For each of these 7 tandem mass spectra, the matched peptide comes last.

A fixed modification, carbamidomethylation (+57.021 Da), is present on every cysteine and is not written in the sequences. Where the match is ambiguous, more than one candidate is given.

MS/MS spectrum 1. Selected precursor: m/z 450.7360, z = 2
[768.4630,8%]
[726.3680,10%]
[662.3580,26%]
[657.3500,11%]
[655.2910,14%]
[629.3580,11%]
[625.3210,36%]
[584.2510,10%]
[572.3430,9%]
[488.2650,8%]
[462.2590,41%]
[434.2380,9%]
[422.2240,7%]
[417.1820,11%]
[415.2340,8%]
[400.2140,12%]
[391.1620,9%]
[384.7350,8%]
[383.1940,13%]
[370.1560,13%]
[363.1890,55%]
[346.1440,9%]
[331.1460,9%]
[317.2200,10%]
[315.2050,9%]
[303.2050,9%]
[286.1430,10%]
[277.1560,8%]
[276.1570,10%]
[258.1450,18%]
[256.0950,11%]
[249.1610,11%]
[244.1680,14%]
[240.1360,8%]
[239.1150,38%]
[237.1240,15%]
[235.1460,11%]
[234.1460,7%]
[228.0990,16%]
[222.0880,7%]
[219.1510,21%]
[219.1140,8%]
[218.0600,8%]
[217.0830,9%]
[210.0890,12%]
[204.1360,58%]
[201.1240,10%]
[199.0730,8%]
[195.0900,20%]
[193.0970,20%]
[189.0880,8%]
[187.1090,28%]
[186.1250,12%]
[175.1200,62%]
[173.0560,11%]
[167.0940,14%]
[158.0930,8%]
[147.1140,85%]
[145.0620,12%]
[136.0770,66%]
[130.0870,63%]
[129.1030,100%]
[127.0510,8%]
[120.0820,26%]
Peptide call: THMVDAVK (prob. 0.99)
Mass error: +4.4 ppm
Matched intensity: 33%
Backbone bonds with an ion: 6 of 7
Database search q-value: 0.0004
Order taken from the database: V4-D5
Fragment annotation:
[768.4630,8%] (none)
[726.3680,10%] (none)
[662.3580,26%] (y_6)
[657.3500,11%] (none)
[655.2910,14%] (b_6)
[629.3580,11%] (none)
[625.3210,36%] (none)
[584.2510,10%] (b_5)
[572.3430,9%] (none)
[488.2650,8%] (none)
[462.2590,41%] (none)
[434.2380,9%] (none)
[422.2240,7%] (none)
[417.1820,11%] (internal MVDA)
[415.2340,8%] (none)
[400.2140,12%] (y_7^2+)
[391.1620,9%] (none)
[384.7350,8%] (none)
[383.1940,13%] (none)
[370.1560,13%] (b_3)
[363.1890,55%] (none)
[346.1440,9%] (internal MVD)
[331.1460,9%] (none)
[317.2200,10%] (y_3)
[315.2050,9%] (none)
[303.2050,9%] (none)
[286.1430,10%] (internal VDA)
[277.1560,8%] (none)
[276.1570,10%] (none)
[258.1450,18%] (none)
[256.0950,11%] (none)
[249.1610,11%] (none)
[244.1680,14%] (none)
[240.1360,8%] (none)
[239.1150,38%] (b_2)
[237.1240,15%] (none)
[235.1460,11%] (none)
[234.1460,7%] (none)
[228.0990,16%] (none)
[222.0880,7%] (none)
[219.1510,21%] (none)
[219.1140,8%] (none)
[218.0600,8%] (none)
[217.0830,9%] (none)
[210.0890,12%] (none)
[204.1360,58%] (none)
[201.1240,10%] (none)
[199.0730,8%] (none)
[195.0900,20%] (none)
[193.0970,20%] (none)
[189.0880,8%] (none)
[187.1090,28%] (none)
[186.1250,12%] (none)
[175.1200,62%] (none)
[173.0560,11%] (none)
[167.0940,14%] (none)
[158.0930,8%] (none)
[147.1140,85%] (y_1)
[145.0620,12%] (none)
[136.0770,66%] (none)
[130.0870,63%] (y_1-NH3)
[129.1030,100%] (y_1-H2O)
[127.0510,8%] (none)
[120.0820,26%] (none)

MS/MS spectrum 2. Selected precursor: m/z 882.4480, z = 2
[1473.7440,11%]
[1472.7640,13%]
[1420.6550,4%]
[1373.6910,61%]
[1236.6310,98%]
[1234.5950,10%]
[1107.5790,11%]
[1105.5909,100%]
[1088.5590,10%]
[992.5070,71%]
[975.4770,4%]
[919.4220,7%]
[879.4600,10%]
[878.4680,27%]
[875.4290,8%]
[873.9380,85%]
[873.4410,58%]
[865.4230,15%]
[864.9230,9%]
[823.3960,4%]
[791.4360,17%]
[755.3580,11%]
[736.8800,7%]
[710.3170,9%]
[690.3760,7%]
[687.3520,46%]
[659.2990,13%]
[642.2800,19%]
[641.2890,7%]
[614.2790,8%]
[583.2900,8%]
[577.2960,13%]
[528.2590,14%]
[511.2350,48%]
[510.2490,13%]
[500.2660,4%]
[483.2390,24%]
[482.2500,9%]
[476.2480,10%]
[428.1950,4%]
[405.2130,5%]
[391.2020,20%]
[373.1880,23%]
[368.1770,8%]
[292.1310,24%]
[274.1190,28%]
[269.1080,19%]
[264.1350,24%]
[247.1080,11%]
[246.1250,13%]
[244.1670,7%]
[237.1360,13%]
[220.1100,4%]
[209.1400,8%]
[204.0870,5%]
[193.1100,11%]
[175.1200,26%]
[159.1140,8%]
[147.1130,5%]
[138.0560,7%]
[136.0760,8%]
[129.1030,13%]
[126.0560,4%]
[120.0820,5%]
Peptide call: QYVHMLNSTLTATER (prob. 0.99)
Mass error: +8.1 ppm
Matched intensity: 80%
Backbone bonds with an ion: 12 of 14
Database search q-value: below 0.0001
Order taken from the database: Q1-Y2, T13-E14
Fragment annotation:
[1473.7440,11%] (none)
[1472.7640,13%] (y_13)
[1420.6550,4%] (none)
[1373.6910,61%] (y_12)
[1236.6310,98%] (y_11)
[1234.5950,10%] (none)
[1107.5790,11%] (none)
[1105.5909,100%] (y_10)
[1088.5590,10%] (y_10-NH3)
[992.5070,71%] (y_9)
[975.4770,4%] (y_9-NH3)
[919.4220,7%] (none)
[879.4600,10%] (none)
[878.4680,27%] (y_8)
[875.4290,8%] (none)
[873.9380,85%] (prec-NH3^2+)
[873.4410,58%] (prec-H2O^2+)
[865.4230,15%] (none)
[864.9230,9%] (none)
[823.3960,4%] (none)
[791.4360,17%] (y_7)
[755.3580,11%] (b_6-NH3)
[736.8800,7%] (y_13^2+)
[710.3170,9%] (none)
[690.3760,7%] (y_6)
[687.3520,46%] (y_12^2+)
[659.2990,13%] (b_5)
[642.2800,19%] (b_5-NH3)
[641.2890,7%] (b_5-H2O)
[614.2790,8%] (none)
[583.2900,8%] (none)
[577.2960,13%] (y_5)
[528.2590,14%] (b_4)
[511.2350,48%] (b_4-NH3)
[510.2490,13%] (b_4-H2O)
[500.2660,4%] (a_4)
[483.2390,24%] (none)
[482.2500,9%] (none)
[476.2480,10%] (y_4)
[428.1950,4%] (none)
[405.2130,5%] (y_3)
[391.2020,20%] (b_3)
[373.1880,23%] (b_3-H2O)
[368.1770,8%] (internal VHM)
[292.1310,24%] (b_2)
[274.1190,28%] (b_2-H2O)
[269.1080,19%] (internal HM)
[264.1350,24%] (a_2)
[247.1080,11%] (none)
[246.1250,13%] (none)
[244.1670,7%] (none)
[237.1360,13%] (internal VH)
[220.1100,4%] (none)
[209.1400,8%] (internal VH-CO)
[204.0870,5%] (none)
[193.1100,11%] (none)
[175.1200,26%] (y_1)
[159.1140,8%] (none)
[147.1130,5%] (none)
[138.0560,7%] (none)
[136.0760,8%] (imm(Y))
[129.1030,13%] (none)
[126.0560,4%] (none)
[120.0820,5%] (none)

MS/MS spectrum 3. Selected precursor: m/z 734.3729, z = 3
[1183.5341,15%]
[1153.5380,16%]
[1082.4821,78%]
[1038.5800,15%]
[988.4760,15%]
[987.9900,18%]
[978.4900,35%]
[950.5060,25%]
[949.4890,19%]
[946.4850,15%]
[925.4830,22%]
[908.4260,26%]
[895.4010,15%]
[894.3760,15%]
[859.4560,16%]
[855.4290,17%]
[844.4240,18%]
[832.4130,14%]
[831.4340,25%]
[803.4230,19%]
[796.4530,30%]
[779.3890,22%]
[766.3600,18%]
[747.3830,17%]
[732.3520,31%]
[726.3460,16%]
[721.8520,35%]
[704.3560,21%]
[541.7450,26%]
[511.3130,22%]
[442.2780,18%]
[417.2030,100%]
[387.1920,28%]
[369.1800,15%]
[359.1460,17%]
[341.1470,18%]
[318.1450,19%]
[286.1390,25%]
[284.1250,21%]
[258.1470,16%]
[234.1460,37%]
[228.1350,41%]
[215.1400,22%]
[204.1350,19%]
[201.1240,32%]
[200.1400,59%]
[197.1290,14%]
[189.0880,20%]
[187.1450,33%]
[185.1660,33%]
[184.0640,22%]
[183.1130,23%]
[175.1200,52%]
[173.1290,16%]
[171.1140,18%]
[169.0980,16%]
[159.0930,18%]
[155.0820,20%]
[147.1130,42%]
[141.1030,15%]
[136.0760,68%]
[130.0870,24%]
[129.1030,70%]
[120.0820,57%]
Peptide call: NLGPYVATM[Oxidation]AEIEGLDAHKR (prob. 0.90)
Mass error: +1.0 ppm
Matched intensity: 24%
Backbone bonds with an ion: 7 of 19
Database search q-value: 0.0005
Order taken from the database: N1-L2, G3-V6, A7-E11, G14-D16, A17-K19
Fragment annotation:
[1183.5341,15%] (none)
[1153.5380,16%] (none)
[1082.4821,78%] (none)
[1038.5800,15%] (y_9)
[988.4760,15%] (none)
[987.9900,18%] (none)
[978.4900,35%] (y_18-H2O^2+)
[950.5060,25%] (none)
[949.4890,19%] (none)
[946.4850,15%] (none)
[925.4830,22%] (y_8)
[908.4260,26%] (none)
[895.4010,15%] (none)
[894.3760,15%] (none)
[859.4560,16%] (none)
[855.4290,17%] (none)
[844.4240,18%] (none)
[832.4130,14%] (none)
[831.4340,25%] (none)
[803.4230,19%] (none)
[796.4530,30%] (y_7)
[779.3890,22%] (y_14^2+)
[766.3600,18%] (none)
[747.3830,17%] (none)
[732.3520,31%] (none)
[726.3460,16%] (none)
[721.8520,35%] (none)
[704.3560,21%] (none)
[541.7450,26%] (none)
[511.3130,22%] (y_4)
[442.2780,18%] (none)
[417.2030,100%] (none)
[387.1920,28%] (none)
[369.1800,15%] (none)
[359.1460,17%] (none)
[341.1470,18%] (none)
[318.1450,19%] (internal GPY)
[286.1390,25%] (internal GLD)
[284.1250,21%] (none)
[258.1470,16%] (none)
[234.1460,37%] (none)
[228.1350,41%] (b_2)
[215.1400,22%] (none)
[204.1350,19%] (none)
[201.1240,32%] (none)
[200.1400,59%] (a_2)
[197.1290,14%] (none)
[189.0880,20%] (none)
[187.1450,33%] (none)
[185.1660,33%] (none)
[184.0640,22%] (none)
[183.1130,23%] (none)
[175.1200,52%] (y_1)
[173.1290,16%] (none)
[171.1140,18%] (none)
[169.0980,16%] (none)
[159.0930,18%] (none)
[155.0820,20%] (none)
[147.1130,42%] (none)
[141.1030,15%] (none)
[136.0760,68%] (imm(Y))
[130.0870,24%] (none)
[129.1030,70%] (none)
[120.0820,57%] (none)

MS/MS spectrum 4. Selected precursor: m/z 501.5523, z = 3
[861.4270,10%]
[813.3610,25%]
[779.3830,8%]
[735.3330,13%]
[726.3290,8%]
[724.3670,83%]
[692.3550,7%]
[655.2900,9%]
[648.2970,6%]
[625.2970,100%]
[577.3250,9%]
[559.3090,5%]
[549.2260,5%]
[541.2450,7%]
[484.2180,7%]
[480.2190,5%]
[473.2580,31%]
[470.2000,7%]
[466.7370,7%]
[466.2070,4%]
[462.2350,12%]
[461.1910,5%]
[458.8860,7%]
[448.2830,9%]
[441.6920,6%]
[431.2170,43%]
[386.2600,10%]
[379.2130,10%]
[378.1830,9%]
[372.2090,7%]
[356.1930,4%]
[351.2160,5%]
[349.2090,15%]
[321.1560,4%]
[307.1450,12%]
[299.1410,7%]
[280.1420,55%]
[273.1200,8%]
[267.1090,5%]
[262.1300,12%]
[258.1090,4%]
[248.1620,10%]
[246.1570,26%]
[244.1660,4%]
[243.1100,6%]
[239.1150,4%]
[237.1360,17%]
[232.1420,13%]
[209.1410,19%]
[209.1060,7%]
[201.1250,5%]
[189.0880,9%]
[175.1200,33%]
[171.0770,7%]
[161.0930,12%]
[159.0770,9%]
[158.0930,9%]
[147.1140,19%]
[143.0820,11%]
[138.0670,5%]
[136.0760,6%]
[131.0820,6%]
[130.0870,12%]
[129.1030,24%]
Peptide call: M[Oxidation]GM[Oxidation]KEDSDEVTTK (prob. 0.90)
Mass error: +4.9 ppm
Matched intensity: 14%
Backbone bonds with an ion: 7 of 12
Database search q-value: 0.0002
Order taken from the database: M1-D6
Fragment annotation:
[861.4270,10%] (none)
[813.3610,25%] (none)
[779.3830,8%] (y_7)
[735.3330,13%] (none)
[726.3290,8%] (none)
[724.3670,83%] (none)
[692.3550,7%] (y_6)
[655.2900,9%] (none)
[648.2970,6%] (none)
[625.2970,100%] (none)
[577.3250,9%] (y_5)
[559.3090,5%] (y_5-H2O)
[549.2260,5%] (none)
[541.2450,7%] (none)
[484.2180,7%] (none)
[480.2190,5%] (prec-CH4SO^3+)
[473.2580,31%] (none)
[470.2000,7%] (none)
[466.7370,7%] (none)
[466.2070,4%] (none)
[462.2350,12%] (none)
[461.1910,5%] (none)
[458.8860,7%] (none)
[448.2830,9%] (y_4)
[441.6920,6%] (none)
[431.2170,43%] (none)
[386.2600,10%] (none)
[379.2130,10%] (none)
[378.1830,9%] (none)
[372.2090,7%] (none)
[356.1930,4%] (none)
[351.2160,5%] (none)
[349.2090,15%] (y_3)
[321.1560,4%] (none)
[307.1450,12%] (none)
[299.1410,7%] (none)
[280.1420,55%] (none)
[273.1200,8%] (none)
[267.1090,5%] (none)
[262.1300,12%] (none)
[258.1090,4%] (none)
[248.1620,10%] (y_2)
[246.1570,26%] (none)
[244.1660,4%] (none)
[243.1100,6%] (none)
[239.1150,4%] (none)
[237.1360,17%] (none)
[232.1420,13%] (none)
[209.1410,19%] (none)
[209.1060,7%] (none)
[201.1250,5%] (none)
[189.0880,9%] (none)
[175.1200,33%] (none)
[171.0770,7%] (none)
[161.0930,12%] (none)
[159.0770,9%] (none)
[158.0930,9%] (none)
[147.1140,19%] (y_1)
[143.0820,11%] (none)
[138.0670,5%] (none)
[136.0760,6%] (none)
[131.0820,6%] (none)
[130.0870,12%] (y_1-NH3)
[129.1030,24%] (y_1-H2O)

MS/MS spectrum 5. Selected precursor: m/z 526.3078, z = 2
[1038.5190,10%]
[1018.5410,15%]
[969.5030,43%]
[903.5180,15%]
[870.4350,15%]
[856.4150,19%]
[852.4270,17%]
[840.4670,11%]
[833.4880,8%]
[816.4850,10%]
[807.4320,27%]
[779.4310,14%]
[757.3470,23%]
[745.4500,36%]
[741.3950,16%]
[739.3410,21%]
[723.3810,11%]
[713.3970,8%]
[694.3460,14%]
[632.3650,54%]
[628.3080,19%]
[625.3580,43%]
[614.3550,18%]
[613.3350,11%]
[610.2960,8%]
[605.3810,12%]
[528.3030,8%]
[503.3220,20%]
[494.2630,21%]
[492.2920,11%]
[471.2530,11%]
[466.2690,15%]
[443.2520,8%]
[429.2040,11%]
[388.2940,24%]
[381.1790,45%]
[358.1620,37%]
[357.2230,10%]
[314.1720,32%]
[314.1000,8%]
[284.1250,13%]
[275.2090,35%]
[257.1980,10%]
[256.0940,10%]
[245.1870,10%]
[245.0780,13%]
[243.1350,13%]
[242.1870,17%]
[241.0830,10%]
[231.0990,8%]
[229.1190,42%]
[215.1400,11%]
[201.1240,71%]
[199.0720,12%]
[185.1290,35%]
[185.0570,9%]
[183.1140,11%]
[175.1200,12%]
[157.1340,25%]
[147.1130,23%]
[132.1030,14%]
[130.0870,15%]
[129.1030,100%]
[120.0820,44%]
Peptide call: LAELPPGEII (prob. 0.90)
Mass error: +4.7 ppm
Matched intensity: 16%
Backbone bonds with an ion: 6 of 9
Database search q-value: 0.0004
Order taken from the database: L1-A2, P6-E8
Fragment annotation:
[1038.5190,10%] (none)
[1018.5410,15%] (none)
[969.5030,43%] (none)
[903.5180,15%] (none)
[870.4350,15%] (none)
[856.4150,19%] (none)
[852.4270,17%] (none)
[840.4670,11%] (none)
[833.4880,8%] (none)
[816.4850,10%] (none)
[807.4320,27%] (b_8)
[779.4310,14%] (a_8)
[757.3470,23%] (none)
[745.4500,36%] (none)
[741.3950,16%] (none)
[739.3410,21%] (none)
[723.3810,11%] (none)
[713.3970,8%] (none)
[694.3460,14%] (none)
[632.3650,54%] (none)
[628.3080,19%] (none)
[625.3580,43%] (y_6)
[614.3550,18%] (none)
[613.3350,11%] (none)
[610.2960,8%] (none)
[605.3810,12%] (none)
[528.3030,8%] (y_5)
[503.3220,20%] (none)
[494.2630,21%] (none)
[492.2920,11%] (none)
[471.2530,11%] (none)
[466.2690,15%] (none)
[443.2520,8%] (none)
[429.2040,11%] (none)
[388.2940,24%] (none)
[381.1790,45%] (none)
[358.1620,37%] (none)
[357.2230,10%] (none)
[314.1720,32%] (b_3)
[314.1000,8%] (none)
[284.1250,13%] (none)
[275.2090,35%] (none)
[257.1980,10%] (none)
[256.0940,10%] (none)
[245.1870,10%] (y_2)
[245.0780,13%] (none)
[243.1350,13%] (none)
[242.1870,17%] (none)
[241.0830,10%] (none)
[231.0990,8%] (none)
[229.1190,42%] (none)
[215.1400,11%] (none)
[201.1240,71%] (none)
[199.0720,12%] (none)
[185.1290,35%] (b_2)
[185.0570,9%] (none)
[183.1140,11%] (none)
[175.1200,12%] (none)
[157.1340,25%] (a_2)
[147.1130,23%] (none)
[132.1030,14%] (y_1)
[130.0870,15%] (none)
[129.1030,100%] (none)
[120.0820,44%] (none)

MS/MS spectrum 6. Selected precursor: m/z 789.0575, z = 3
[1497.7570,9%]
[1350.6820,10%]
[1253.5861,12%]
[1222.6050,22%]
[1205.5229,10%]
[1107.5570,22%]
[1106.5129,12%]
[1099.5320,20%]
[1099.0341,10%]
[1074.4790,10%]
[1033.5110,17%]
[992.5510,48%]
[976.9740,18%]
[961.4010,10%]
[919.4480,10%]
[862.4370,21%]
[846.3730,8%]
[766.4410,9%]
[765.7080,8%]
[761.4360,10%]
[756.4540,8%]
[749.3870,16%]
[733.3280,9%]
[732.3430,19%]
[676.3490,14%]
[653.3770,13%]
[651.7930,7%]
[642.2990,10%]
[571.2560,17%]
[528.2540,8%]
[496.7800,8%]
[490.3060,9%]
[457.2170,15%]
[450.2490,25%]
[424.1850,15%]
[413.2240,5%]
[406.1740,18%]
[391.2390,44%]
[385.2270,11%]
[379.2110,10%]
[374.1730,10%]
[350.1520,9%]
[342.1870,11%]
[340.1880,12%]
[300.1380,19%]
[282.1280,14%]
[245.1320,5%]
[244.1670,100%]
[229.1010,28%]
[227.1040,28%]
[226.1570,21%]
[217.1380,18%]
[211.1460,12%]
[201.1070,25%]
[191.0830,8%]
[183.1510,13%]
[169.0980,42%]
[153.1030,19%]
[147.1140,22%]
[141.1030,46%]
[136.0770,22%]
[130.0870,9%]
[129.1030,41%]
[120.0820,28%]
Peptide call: APMIDNPEFKDDPELYVFPK (prob. 0.99)
Mass error: +6.7 ppm
Matched intensity: 74%
Backbone bonds with an ion: 15 of 19
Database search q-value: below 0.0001
Order taken from the database: A1-P2, P7-E8, P13-E14
Fragment annotation:
[1497.7570,9%] (y_12)
[1350.6820,10%] (y_11)
[1253.5861,12%] (none)
[1222.6050,22%] (y_10)
[1205.5229,10%] (none)
[1107.5570,22%] (none)
[1106.5129,12%] (none)
[1099.5320,20%] (y_18^2+ 13C)
[1099.0341,10%] (y_18^2+)
[1074.4790,10%] (none)
[1033.5110,17%] (y_17^2+)
[992.5510,48%] (y_8)
[976.9740,18%] (y_16^2+)
[961.4010,10%] (none)
[919.4480,10%] (y_15^2+)
[862.4370,21%] (y_14^2+)
[846.3730,8%] (none)
[766.4410,9%] (y_6)
[765.7080,8%] (none)
[761.4360,10%] (none)
[756.4540,8%] (none)
[749.3870,16%] (y_12^2+)
[733.3280,9%] (none)
[732.3430,19%] (none)
[676.3490,14%] (none)
[653.3770,13%] (y_5)
[651.7930,7%] (none)
[642.2990,10%] (b_6)
[571.2560,17%] (internal PMIDN)
[528.2540,8%] (b_5)
[496.7800,8%] (y_8^2+)
[490.3060,9%] (y_4)
[457.2170,15%] (internal PMID)
[450.2490,25%] (none)
[424.1850,15%] (none)
[413.2240,5%] (b_4)
[406.1740,18%] (none)
[391.2390,44%] (y_3)
[385.2270,11%] (a_4)
[379.2110,10%] (none)
[374.1730,10%] (internal PEF)
[350.1520,9%] (none)
[342.1870,11%] (internal PMI)
[340.1880,12%] (internal PEL)
[300.1380,19%] (b_3)
[282.1280,14%] (b_3-H2O)
[245.1320,5%] (internal MI)
[244.1670,100%] (y_2)
[229.1010,28%] (internal PM)
[227.1040,28%] (internal PE)
[226.1570,21%] (y_2-H2O)
[217.1380,18%] (internal MI-CO)
[211.1460,12%] (none)
[201.1070,25%] (internal PM-CO)
[191.0830,8%] (none)
[183.1510,13%] (none)
[169.0980,42%] (b_2)
[153.1030,19%] (none)
[147.1140,22%] (y_1)
[141.1030,46%] (a_2)
[136.0770,22%] (imm(Y))
[130.0870,9%] (y_1-NH3)
[129.1030,41%] (y_1-H2O)
[120.0820,28%] (imm(F))

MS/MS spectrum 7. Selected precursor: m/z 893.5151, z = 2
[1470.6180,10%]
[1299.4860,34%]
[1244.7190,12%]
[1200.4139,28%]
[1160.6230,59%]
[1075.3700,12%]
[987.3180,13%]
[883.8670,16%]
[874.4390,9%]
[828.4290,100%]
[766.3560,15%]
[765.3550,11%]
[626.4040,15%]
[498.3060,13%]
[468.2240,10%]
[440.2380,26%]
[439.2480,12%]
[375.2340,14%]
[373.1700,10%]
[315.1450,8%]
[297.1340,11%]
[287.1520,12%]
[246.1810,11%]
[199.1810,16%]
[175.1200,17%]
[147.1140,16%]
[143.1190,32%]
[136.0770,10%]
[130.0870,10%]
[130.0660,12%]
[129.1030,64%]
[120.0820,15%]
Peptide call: KINAAKPIEAVFEEVK (prob. 0.90)
Mass error: +6.7 ppm
Matched intensity: 31%
Backbone bonds with an ion: 4 of 15
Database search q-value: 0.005
Order taken from the database: K1-A5, P7-E14
Fragment annotation:
[1470.6180,10%] (none)
[1299.4860,34%] (none)
[1244.7190,12%] (none)
[1200.4139,28%] (none)
[1160.6230,59%] (y_10)
[1075.3700,12%] (none)
[987.3180,13%] (none)
[883.8670,16%] (none)
[874.4390,9%] (none)
[828.4290,100%] (none)
[766.3560,15%] (none)
[765.3550,11%] (none)
[626.4040,15%] (b_6)
[498.3060,13%] (b_5)
[468.2240,10%] (none)
[440.2380,26%] (none)
[439.2480,12%] (none)
[375.2340,14%] (none)
[373.1700,10%] (none)
[315.1450,8%] (none)
[297.1340,11%] (none)
[287.1520,12%] (none)
[246.1810,11%] (y_2)
[199.1810,16%] (none)
[175.1200,17%] (none)
[147.1140,16%] (y_1)
[143.1190,32%] (none)
[136.0770,10%] (none)
[130.0870,10%] (y_1-NH3)
[130.0660,12%] (none)
[129.1030,64%] (y_1-H2O)
[120.0820,15%] (imm(F))

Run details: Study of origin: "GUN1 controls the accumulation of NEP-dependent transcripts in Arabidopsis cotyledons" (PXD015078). Organism of origin: Arabidopsis thaliana. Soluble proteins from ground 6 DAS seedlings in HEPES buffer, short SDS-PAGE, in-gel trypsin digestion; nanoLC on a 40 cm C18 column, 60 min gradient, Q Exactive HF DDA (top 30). Peptides were produced with trypsin as the protease.